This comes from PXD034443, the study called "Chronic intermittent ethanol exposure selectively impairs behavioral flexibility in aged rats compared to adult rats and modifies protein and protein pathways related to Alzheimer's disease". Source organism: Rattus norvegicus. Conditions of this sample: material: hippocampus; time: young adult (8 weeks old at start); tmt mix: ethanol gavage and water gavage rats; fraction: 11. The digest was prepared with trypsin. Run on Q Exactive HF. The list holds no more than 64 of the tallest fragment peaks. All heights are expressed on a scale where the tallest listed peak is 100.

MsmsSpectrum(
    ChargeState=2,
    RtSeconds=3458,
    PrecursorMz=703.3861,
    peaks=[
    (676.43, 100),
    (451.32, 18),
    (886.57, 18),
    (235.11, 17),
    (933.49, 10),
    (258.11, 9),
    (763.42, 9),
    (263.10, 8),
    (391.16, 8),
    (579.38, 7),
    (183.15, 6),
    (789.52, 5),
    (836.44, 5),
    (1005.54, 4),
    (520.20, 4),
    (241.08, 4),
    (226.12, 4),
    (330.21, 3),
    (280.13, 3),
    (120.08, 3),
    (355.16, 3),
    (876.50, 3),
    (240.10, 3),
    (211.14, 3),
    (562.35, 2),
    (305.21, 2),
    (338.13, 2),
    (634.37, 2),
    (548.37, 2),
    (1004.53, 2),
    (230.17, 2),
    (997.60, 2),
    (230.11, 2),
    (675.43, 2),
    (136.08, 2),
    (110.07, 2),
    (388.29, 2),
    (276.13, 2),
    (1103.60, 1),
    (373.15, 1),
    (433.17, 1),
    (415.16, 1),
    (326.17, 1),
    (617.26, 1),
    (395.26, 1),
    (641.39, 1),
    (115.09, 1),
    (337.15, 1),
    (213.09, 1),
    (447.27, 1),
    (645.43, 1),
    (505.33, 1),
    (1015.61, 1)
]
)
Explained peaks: 451.32 = y1 +K(+304.21); 579.38 = y2 +Q; 676.43 = y3 +P; 789.52 = y4 +L; 395.26 = y4^2+; 886.57 = y5 +P; 1015.61 = y6 +E; 263.10 = b2 +DF; 391.16 = b3 +Q; 520.20 = b4 +E; 617.26 = b5 +P; 562.35 = y2-17; 997.60 = y6-18; 373.15 = b3-18; 235.11 = a2; 183.15 = internal-PL-28; 211.14 = internal-PL; 226.12 = internal-PQ; 230.11 = internal-QE-28; 240.10 = internal-QE-18; 258.11 = internal-QE; 276.13 = internal-FQ; 337.15 = internal-QEP-18; 355.16 = internal-QEP; 120.08 = F immonium; 305.21 = whole tag
Assignment: DFQEPLPQK(+304.21)
Confidence in the match: 99%
Chemical formula: C58[13C]7H101N13[15N]2O19 | Calculated mass: 1404.7574 Da | Mass error: +0.2 ppm | Intensity explained: 77% | Stretches of unproven order: D1-F2